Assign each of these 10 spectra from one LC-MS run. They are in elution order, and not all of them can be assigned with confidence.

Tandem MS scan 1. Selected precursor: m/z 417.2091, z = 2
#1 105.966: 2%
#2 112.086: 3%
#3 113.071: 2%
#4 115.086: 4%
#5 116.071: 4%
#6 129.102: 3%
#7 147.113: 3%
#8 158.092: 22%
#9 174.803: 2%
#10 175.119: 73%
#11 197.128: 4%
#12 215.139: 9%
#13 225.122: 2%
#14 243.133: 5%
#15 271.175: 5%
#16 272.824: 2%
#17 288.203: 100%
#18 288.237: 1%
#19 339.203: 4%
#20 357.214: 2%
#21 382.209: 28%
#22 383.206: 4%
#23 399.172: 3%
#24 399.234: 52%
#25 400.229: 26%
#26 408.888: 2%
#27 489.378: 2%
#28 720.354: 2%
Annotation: nothing assigned
Candidate: unassigned
Precursor neutral mass: 832.404 Da

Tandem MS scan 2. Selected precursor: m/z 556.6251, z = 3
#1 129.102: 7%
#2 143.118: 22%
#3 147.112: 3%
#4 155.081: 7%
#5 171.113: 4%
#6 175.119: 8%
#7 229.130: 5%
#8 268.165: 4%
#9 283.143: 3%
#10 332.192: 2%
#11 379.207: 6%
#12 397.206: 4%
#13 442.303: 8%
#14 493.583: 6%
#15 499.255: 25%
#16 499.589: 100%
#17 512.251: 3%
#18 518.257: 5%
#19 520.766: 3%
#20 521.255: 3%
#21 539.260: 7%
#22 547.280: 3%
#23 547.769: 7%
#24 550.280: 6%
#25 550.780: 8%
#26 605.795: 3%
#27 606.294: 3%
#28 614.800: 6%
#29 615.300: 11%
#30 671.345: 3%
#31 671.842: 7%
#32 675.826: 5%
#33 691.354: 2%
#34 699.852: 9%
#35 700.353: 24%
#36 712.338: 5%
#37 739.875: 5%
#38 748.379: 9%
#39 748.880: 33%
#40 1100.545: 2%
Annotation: nothing assigned
Candidate: unassigned
Precursor neutral mass: 1666.853 Da

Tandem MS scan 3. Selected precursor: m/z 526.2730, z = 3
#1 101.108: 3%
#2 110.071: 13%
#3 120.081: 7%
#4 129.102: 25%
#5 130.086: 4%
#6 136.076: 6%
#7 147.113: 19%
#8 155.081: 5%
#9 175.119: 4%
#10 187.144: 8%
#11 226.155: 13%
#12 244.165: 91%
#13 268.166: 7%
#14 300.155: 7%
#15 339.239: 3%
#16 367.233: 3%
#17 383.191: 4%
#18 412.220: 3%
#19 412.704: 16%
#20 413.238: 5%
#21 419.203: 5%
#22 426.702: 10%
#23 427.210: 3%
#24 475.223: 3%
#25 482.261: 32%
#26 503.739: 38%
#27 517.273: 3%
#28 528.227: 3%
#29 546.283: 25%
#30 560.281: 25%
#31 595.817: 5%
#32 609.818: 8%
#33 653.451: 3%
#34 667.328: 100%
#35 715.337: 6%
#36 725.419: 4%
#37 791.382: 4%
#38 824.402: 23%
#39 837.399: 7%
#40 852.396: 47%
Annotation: nothing assigned
Candidate: unassigned
Precursor neutral mass: 1575.797 Da

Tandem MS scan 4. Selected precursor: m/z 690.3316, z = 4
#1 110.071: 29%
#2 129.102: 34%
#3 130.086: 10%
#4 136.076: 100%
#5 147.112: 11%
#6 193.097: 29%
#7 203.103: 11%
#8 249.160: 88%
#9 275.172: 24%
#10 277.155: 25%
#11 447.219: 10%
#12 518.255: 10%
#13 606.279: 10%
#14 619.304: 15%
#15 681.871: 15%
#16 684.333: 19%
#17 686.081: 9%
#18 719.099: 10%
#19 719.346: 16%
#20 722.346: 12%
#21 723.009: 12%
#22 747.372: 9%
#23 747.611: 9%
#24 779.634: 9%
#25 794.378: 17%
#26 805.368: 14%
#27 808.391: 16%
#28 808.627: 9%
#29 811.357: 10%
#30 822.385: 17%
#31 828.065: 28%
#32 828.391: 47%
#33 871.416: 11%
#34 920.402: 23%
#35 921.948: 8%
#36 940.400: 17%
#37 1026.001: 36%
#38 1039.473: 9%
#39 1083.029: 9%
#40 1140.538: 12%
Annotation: nothing assigned
Candidate: none found
Precursor neutral mass: 2757.297 Da

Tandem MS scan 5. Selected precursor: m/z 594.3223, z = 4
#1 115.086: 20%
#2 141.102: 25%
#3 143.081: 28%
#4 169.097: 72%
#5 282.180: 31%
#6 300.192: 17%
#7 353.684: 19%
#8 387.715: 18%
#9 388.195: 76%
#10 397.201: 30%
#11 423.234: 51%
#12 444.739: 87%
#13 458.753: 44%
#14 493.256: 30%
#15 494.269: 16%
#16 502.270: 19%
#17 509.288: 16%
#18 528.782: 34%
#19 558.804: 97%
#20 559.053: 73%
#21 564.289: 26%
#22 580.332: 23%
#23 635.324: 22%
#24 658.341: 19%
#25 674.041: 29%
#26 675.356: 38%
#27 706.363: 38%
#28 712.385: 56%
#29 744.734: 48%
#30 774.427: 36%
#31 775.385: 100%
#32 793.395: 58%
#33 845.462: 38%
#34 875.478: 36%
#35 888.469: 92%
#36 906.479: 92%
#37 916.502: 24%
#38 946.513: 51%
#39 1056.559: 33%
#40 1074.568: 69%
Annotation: nothing assigned
Candidate: no peptide assigned
Precursor neutral mass: 2373.260 Da

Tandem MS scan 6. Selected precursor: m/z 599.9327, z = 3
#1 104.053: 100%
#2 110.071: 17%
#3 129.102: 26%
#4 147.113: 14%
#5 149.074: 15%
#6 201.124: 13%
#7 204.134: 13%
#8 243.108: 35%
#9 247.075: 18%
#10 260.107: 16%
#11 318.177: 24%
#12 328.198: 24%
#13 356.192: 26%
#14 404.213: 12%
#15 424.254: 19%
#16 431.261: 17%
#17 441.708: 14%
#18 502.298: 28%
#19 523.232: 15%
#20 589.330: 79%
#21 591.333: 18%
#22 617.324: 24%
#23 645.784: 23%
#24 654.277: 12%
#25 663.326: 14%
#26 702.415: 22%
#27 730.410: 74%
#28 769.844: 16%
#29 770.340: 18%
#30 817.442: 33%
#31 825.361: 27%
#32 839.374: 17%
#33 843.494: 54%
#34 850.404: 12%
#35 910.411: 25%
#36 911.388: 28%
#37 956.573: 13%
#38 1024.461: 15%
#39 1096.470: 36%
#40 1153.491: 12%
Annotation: nothing assigned
Candidate: no peptide assigned
Precursor neutral mass: 1796.776 Da
Part of the spectrum fits: MDIIHDNAADLSALNGK (3+, m/z 599.97): y1 147.11, y2 204.13, b2 247.08, y3 318.18, y4 431.26, y5 502.30, y6 589.33, y7 702.42, y8 817.44, b7 839.37, b8 910.41, b10 1096.47

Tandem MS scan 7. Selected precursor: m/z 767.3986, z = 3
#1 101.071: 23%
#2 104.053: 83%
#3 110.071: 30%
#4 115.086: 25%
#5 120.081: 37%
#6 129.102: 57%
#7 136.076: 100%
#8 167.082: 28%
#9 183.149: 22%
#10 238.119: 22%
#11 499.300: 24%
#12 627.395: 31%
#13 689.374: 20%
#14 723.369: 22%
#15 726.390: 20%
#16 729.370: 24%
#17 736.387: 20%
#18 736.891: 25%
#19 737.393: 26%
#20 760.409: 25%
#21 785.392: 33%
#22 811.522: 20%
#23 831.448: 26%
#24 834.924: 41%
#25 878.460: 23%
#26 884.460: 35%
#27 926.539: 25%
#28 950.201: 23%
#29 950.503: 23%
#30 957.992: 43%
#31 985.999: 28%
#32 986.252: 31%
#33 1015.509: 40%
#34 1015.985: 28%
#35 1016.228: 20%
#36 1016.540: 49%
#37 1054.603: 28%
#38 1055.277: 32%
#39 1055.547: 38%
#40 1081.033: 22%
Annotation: nothing assigned
Candidate: unknown
Precursor neutral mass: 2299.174 Da

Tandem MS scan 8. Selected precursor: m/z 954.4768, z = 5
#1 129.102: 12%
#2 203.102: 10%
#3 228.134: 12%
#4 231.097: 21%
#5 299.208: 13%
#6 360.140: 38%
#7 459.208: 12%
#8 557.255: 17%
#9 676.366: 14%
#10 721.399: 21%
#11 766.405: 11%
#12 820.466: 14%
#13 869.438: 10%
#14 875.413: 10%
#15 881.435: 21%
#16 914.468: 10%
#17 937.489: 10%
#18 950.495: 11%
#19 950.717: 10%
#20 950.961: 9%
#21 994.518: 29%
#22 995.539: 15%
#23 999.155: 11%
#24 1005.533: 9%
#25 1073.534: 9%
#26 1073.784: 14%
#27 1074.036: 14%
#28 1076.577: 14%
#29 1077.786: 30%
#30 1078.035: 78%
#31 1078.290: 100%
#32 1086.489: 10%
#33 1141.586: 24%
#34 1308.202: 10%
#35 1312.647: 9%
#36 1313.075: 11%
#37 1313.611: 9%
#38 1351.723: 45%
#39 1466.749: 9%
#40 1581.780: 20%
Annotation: nothing assigned
Candidate: no reliable match
Precursor neutral mass: 4767.348 Da
Part of the spectrum fits: VAGVDDPLFLDSLDIYR (2+, m/z 954.49): b3 228.13, b6 557.26, y6 766.41, y7 881.44, y8 994.52, y9 1141.59, y11 1351.72, y12 1466.75, y13 1581.78

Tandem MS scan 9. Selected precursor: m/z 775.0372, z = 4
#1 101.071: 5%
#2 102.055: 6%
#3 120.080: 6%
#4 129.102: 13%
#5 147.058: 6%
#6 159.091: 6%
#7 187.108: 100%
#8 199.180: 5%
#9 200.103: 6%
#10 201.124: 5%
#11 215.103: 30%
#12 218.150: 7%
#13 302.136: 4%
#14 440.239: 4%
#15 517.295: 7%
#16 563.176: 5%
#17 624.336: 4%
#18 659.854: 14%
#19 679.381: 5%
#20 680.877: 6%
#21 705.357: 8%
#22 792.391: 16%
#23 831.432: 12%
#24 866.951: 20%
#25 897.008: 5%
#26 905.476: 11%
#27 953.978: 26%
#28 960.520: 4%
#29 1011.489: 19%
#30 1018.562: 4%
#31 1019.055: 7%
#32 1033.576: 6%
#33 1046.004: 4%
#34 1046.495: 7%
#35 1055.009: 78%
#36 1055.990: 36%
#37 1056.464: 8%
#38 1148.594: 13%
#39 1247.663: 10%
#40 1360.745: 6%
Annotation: nothing assigned
Candidate: not identified
Precursor neutral mass: 3096.120 Da

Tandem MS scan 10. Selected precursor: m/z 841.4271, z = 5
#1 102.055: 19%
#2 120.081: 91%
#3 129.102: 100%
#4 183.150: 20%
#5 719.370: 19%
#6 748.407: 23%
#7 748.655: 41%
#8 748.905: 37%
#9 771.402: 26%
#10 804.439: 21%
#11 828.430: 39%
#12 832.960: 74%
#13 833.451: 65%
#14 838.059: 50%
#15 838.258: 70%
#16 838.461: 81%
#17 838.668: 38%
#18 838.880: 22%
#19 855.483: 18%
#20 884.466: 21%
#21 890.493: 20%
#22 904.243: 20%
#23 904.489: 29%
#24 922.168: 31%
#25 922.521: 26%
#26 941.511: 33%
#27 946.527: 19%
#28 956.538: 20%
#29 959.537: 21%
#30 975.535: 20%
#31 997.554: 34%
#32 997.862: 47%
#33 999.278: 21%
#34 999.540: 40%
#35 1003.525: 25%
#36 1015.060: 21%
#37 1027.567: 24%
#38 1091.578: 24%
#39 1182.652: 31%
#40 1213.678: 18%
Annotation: nothing assigned
Candidate: no reliable match
Precursor neutral mass: 4202.099 Da

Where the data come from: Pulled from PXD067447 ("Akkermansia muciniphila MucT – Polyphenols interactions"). The sample material stems from Akkermansia muciniphila ATCC BAA-835. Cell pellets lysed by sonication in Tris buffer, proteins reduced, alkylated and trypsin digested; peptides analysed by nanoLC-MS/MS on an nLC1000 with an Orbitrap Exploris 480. Recorded for this sample: strain: MucT (ATCC BAA-835); material: cells; medium: basal medium; treatment: vehicle control; time: 21 h. The protease used was trypsin. The spectra come from Orbitrap Exploris 480, and fragmentation was by HCD.